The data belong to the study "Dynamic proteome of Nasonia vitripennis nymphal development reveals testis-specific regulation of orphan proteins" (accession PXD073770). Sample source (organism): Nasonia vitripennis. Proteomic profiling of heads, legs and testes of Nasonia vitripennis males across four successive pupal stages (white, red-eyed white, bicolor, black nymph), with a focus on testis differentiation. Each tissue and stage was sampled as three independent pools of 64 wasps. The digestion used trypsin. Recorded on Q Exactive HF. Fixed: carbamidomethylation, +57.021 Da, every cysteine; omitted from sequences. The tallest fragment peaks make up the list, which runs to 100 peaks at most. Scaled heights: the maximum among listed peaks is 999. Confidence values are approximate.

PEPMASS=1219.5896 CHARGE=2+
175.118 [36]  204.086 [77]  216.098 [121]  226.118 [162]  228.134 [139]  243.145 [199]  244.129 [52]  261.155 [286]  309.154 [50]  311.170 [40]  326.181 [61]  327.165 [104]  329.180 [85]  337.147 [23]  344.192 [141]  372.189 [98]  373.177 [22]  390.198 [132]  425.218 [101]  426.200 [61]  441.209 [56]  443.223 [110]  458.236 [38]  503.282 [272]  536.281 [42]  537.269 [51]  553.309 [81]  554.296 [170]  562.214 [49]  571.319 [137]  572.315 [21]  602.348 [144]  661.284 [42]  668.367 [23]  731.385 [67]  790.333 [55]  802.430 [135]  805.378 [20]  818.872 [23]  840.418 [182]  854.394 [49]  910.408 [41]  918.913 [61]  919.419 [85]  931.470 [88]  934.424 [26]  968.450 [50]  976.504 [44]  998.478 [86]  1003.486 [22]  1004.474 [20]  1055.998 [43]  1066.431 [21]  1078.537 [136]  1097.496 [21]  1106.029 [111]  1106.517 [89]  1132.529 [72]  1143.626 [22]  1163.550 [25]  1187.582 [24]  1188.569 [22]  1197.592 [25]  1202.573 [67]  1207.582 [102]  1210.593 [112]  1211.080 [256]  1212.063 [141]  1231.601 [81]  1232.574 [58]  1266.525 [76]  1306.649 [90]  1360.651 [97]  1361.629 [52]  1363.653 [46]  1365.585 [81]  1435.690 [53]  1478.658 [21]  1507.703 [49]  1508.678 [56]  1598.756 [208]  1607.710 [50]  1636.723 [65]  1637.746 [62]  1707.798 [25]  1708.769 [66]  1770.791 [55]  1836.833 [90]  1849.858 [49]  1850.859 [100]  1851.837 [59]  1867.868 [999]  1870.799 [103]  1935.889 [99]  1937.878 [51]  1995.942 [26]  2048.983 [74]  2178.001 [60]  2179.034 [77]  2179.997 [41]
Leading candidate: INTNKPGDYEVEFEAEVLENK, 0.99
Theoretical neutral mass: 2437.1649 Da
Precursor error: -0.1 ppm
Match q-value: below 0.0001
From protein: Apolipophorins (100120378, A0A7M7G5E8)
Position in protein: 1306-1326
Species: Nasonia vitripennis
Observed mass: 2437.165 Da
Labelled peaks: 261.155 -> y2; 390.198 -> y3; 503.282 -> y4; 602.348 -> y5; 731.385 -> y6; 802.430 -> y7; 931.470 -> y8; 1078.537 -> y9; 1207.582 -> y10; 1306.649 -> y11; 1435.690 -> y12; 1598.756 -> y13; 1770.791 -> y15; 1867.868 -> y16; 934.424 -> y16(2+); 1995.942 -> y17; 998.478 -> y17(2+); 1106.029 -> y19(2+); 228.134 -> b2; 329.180 -> b3; 443.223 -> b4; 571.319 -> b5; 668.367 -> b6; 840.418 -> b8; 1003.486 -> b9; 1132.529 -> b10; 1231.601 -> b11; 1360.651 -> b12; 1507.703 -> b13; 1636.723 -> b14; 818.872 -> b14(2+); 1707.798 -> b15; 854.394 -> b15(2+); 1836.833 -> b16; 918.913 -> b16(2+); 1935.889 -> b17; 968.450 -> b17(2+); 2048.983 -> b18; 2178.001 -> b19; 243.145 -> y2-H2O; 244.129 -> y2-NH3; 372.189 -> y3-H2O; 373.177 -> y3-NH3; 1849.858 -> y16-H2O; 1097.496 -> y19-NH3(2+); 311.170 -> b3-H2O; 425.218 -> b4-H2O; 426.200 -> b4-NH3; 553.309 -> b5-H2O; 554.296 -> b5-NH3; 910.408 -> b16-NH3(2+); 1210.593 -> precursor-H2O(2+); 1211.080 -> precursor-NH3(2+); 216.098 -> int NT; 326.181 -> int TNK-H2O; 344.192 -> int TNK; 458.236 -> int NTNK; 562.214 -> int PGDYE; 661.284 -> int PGDYEV; 919.419 -> b16(2+) isotope; 1850.859 -> y16-H2O isotope